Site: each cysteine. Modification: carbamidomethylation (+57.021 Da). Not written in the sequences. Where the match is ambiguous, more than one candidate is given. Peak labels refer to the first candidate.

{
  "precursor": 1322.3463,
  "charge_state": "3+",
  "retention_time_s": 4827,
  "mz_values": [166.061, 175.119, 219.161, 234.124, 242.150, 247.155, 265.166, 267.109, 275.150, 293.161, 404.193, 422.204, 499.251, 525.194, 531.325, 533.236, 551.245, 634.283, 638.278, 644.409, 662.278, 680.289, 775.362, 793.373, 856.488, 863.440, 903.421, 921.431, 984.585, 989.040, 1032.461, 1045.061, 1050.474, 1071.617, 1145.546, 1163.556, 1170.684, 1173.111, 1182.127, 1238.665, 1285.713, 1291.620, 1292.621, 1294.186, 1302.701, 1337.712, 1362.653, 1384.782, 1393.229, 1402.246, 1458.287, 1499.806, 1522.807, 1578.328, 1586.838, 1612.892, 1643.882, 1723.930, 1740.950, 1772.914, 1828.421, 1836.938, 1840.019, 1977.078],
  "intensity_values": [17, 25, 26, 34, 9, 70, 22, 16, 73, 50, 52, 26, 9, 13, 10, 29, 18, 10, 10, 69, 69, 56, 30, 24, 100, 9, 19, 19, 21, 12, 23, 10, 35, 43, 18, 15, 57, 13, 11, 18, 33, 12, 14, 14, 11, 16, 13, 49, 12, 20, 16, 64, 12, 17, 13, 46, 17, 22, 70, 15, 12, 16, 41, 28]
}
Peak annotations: 175.119 (y1), 531.325 (y5), 644.409 (y6), 856.488 (y8), 984.585 (y9), 1071.617 (y10), 1170.684 (y11), 1285.713 (y12), 1384.782 (y13), 1499.806 (y14), 1612.892 (y15), 1740.950 (y16), 1840.019 (y17), 1977.078 (y18), 989.040 (y18++), 1337.712 (y24++), 1458.287 (y26++), 1522.807 (y27++), 1586.838 (y28++), 1836.938 (y32++), 293.161 (b2), 422.204 (b3), 551.245 (b4), 680.289 (b5), 793.373 (b6), 921.431 (b7), 1050.474 (b8), 1163.556 (b9), 1291.620 (b10), 1362.653 (b11), 1723.930 (y16-NH3), 1173.111 (y21-NH3++), 1393.229 (y25-NH3++), 1578.328 (y28-NH3++), 1828.421 (y32-NH3++), 275.150 (b2-H2O), 404.193 (b3-H2O), 533.236 (b4-H2O), 662.278 (b5-H2O), 775.362 (b6-H2O), 903.421 (b7-H2O), 1032.461 (b8-H2O), 1145.546 (b9-H2O), 265.166 (a2), 242.150 (internal-IQ), 267.109 (internal-HE), 499.251 (internal-QELQ), 525.194 (internal-HEEE), 1292.621 (b10 isotope)
Sequence: (ac)-LHEEEIQELQAQIQEQHVQIDVDVSKPDLTAALR 99%
Formula: C171H278N48O60; Intensity explained: 83%; Bonds covered: 24 of 33; Source protein: Vimentin (VIM, P08670); Residues: 237-270; Protein's organism: Homo sapiens

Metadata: Species: Homo sapiens. Experimental condition: clinical group: histologically normal; time: fetal; material: ovary; extract: SDS-PAGE gel protein fractionation; method: gel fractionation, LTQ Orbitrap Velos; fraction: 13. The proteins had been digested by trypsin. The fragments were produced by HCD.